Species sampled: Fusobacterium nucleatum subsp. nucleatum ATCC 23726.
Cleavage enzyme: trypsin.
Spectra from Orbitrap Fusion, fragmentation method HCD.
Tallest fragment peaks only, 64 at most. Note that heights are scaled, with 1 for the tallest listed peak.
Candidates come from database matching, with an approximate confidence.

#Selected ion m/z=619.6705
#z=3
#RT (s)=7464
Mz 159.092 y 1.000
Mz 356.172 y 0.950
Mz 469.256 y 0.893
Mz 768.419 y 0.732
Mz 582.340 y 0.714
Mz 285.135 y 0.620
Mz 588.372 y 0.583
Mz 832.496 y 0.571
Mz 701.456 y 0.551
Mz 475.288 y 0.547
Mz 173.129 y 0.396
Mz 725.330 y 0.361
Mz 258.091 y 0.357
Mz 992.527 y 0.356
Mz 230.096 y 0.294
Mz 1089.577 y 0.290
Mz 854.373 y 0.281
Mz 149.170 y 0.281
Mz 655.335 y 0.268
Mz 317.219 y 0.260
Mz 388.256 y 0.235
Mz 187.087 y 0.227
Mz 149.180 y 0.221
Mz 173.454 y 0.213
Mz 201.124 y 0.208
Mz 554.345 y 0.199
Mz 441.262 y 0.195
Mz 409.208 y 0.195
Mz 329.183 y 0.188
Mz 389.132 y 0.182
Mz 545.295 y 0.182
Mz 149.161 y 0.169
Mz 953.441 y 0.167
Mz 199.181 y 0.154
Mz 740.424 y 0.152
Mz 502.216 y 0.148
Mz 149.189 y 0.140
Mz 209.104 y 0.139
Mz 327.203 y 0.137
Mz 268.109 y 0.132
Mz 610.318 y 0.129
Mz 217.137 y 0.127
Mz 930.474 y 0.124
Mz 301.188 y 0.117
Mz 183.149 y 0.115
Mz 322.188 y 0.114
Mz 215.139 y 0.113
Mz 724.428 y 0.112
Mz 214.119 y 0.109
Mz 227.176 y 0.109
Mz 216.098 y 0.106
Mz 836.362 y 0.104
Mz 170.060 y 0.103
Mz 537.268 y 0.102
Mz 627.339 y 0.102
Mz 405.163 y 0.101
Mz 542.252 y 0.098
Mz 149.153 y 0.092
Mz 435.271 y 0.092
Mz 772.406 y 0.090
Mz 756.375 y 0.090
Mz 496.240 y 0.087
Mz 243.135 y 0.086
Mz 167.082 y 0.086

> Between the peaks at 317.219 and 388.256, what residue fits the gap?
The difference is 71.037, which corresponds to alanine (A), residue mass 71.037.

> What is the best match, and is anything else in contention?
FHAIIWPC(cam)MLLSAGIK
Match confidence: confident

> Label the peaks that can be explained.
159.092 is immonium W; 356.172 is b3; 469.256 is b4; 768.419 is b6; 582.340 is b5; 285.135 is b2; 588.372 is y6; 832.496 is y8; 701.456 is y7; 475.288 is y5; 173.129 is int LS-28; 258.091 is int PC(cam); 992.527 is y9; 230.096 is int PC(cam)-28; 1089.577 is y10; 317.219 is y3; 388.256 is y4; 201.124 is int LS; 554.345 is a5; 441.262 is a4; 329.183 is int LSAG; 389.132 is int PC(cam)M; 545.295 is y10^2+; 199.181 is int II-28; 740.424 is a6; 502.216 is int PC(cam)ML; 209.104 is int HA; 322.188 is int HAI; 227.176 is int II; 216.098 is int SAG; 405.163 is int C(cam)ML; 435.271 is int HAII

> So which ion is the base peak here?
m/z 159.092: immonium W, the immonium ion of tryptophan.